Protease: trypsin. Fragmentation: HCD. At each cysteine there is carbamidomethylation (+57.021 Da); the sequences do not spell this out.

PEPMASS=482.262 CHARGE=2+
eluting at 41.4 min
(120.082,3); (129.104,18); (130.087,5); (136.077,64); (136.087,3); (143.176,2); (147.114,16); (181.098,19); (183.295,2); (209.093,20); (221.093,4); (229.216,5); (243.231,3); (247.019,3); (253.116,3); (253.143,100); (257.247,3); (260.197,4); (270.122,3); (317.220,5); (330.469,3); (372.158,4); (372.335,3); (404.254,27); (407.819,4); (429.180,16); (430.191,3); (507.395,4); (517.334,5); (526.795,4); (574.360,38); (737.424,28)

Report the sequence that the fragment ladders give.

Precursor m/z 482.262 at 2+ works out to 962.509 Da neutral mass.

Reading the y ions from the C-terminus, with water plus a proton (19.018) as the start:
y1 147.114: +128.096 = K
y2 260.197: +113.083 = L/I
y3 317.220: +57.023 = G
y4 404.254: +87.034 = S
y5 517.334: +113.080 = L/I
y6 574.360: +57.026 = G
y7 737.424: +163.064 = Y
Remainder from the last y ion to MH+: 226.09 = possibly E + P

That gives <gap 226.09>YGLSGLK; these steps do not settle the rest. L stands for leucine or isoleucine, which have the same mass.

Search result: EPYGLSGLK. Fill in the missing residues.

226.09 Da is EP, whose residues add up to 226.095.
Its calculated mass is 962.507 Da, and the precursor gives 962.509.

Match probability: 99%
Peaks accounted for: 147.114 y1, 260.197 y2, 317.220 y3, 404.254 y4, 517.334 y5, 574.360 y6, 737.424 y7, 129.104 y1-H2O, 130.087 y1-NH3, 209.093 b2-H2O, 372.158 b3-H2O, 429.180 b4-H2O, 221.093 int(YG), 136.077 imm Y